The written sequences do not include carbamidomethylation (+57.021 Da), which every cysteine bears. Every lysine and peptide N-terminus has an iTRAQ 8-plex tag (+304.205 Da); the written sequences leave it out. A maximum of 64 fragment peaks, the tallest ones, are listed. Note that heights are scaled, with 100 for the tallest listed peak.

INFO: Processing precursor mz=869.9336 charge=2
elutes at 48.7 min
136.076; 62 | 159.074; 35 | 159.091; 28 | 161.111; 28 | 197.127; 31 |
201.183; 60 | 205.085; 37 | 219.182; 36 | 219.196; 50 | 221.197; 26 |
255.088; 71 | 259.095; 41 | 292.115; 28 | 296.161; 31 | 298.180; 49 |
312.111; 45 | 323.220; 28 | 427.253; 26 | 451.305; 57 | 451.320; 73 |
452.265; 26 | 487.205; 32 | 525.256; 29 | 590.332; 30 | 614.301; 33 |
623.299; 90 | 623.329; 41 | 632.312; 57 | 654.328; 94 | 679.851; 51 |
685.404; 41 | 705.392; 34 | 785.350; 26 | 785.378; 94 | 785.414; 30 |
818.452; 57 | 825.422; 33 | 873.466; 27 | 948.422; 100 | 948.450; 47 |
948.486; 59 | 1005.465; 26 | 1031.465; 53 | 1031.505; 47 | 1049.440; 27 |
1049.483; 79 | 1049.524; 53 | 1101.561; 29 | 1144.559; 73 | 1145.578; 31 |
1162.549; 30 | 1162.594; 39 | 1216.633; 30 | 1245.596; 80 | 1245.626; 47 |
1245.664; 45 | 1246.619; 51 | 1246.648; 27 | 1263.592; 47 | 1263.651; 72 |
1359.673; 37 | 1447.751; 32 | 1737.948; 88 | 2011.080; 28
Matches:
1. FSDMYTLTIASAD	very high, 99%
Elemental formula: C70[13C]7H119N16[15N]O26S; Calculated monoisotopic mass: 1737.8438 Da; Mass error: +5.1 ppm; Explained intensity: 25%; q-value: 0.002; Source protein: Signal peptidase complex subunit 2 (Ahy_B07g087867, A0A444YD49); Species: Arachis hypogaea
Marked peaks: imm(Y) (136.076) | y2 (205.085) | y3 (292.115) | b3 (654.328) | b4 (785.378) | b5 (948.450) | b6-H2O (1031.465) | b6 (1049.483) | b7-H2O (1144.559) | b7 (1162.594) | b8-H2O (1245.626) | b8-H2O+i (1246.619) | b10 (1447.751)

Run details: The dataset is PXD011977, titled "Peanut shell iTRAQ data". The sample was sourced from Arachis hypogaea. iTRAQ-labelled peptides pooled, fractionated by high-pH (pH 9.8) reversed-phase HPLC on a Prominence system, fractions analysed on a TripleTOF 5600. Experimental condition: run type: fraction series; material: shell; extract: high-pH reversed-phase peptide fraction; itraq channels: mixed treatment conditions. Proteolysis was carried out with trypsin. Which instrument? TripleTOF 5600.